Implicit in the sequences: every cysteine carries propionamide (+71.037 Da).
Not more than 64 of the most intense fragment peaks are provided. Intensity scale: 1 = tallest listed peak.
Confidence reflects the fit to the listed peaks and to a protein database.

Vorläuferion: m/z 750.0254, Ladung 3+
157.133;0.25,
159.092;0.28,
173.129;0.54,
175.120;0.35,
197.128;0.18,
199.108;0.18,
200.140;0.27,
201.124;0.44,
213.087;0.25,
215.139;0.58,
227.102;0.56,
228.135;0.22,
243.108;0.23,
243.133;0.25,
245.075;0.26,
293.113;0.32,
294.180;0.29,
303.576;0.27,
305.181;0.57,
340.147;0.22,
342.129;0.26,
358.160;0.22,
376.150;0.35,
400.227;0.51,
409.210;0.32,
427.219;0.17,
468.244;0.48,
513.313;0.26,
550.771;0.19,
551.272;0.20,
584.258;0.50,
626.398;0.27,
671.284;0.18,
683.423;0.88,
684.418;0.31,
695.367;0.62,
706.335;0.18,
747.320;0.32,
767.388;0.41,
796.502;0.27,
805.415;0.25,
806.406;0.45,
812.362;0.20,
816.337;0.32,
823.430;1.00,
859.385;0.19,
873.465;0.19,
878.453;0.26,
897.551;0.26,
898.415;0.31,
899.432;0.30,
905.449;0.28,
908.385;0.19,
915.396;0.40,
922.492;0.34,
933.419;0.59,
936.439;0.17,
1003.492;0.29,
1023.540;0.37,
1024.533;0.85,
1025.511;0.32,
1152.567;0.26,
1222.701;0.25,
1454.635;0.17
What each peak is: y3 +SAK 305.18, y4 +Y 468.24, y6 +NI 695.37, y7 +Q 823.43, y8 +V 922.49, y9 +T 1023.54, y10 +E 1152.57, b6 747.32, b8 +SV 933.42, y2-H2O 200.14, y2-NH3 201.12, y7-H2O 805.42, y7-NH3 806.41, b2-H2O 243.11, b7-H2O 816.34, b8-H2O 915.40, internal-EDL-H2O 340.15, internal-PED 342.13, internal-EDL 358.16, internal-PEDLE 584.26, internal-PEDLES 671.28
Likeliest peptide: YPEDLESVYETVQNIYSAK
Certainty: high, 98%
Close rivals: none found
Molecular formula: C101H150N22O36
Calculated mass: 2247.0583 Da
Bonds covered: 9 of 18
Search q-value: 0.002
Protein: F-box protein 21 (FBXO21, A0AAA9SK64)
Position in protein: 604-622
Organism: Bos taurus
Measured neutral mass: 2247.054 Da
Residues whose order the peaks leave open: Y1-E6, S7-V8, N14-I15, S17-K19
Likely co-fragmented peptide: IAHAEAQVGFPEVTLGILPGAR, charge 3, m/z 749.41; its peaks: y1 175.12, y4 400.23, y5 513.31, y6 626.40, y8 796.50, y9 897.55

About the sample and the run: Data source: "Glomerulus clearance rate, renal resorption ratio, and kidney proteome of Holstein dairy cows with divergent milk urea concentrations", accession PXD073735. The sample was obtained from Bos taurus. Sample details: strain: German Holstein; material: kidney cortex and medulla; medium: total mixed ration, 15% crude protein. The digestion used trypsin. Data were collected on Q Exactive HF.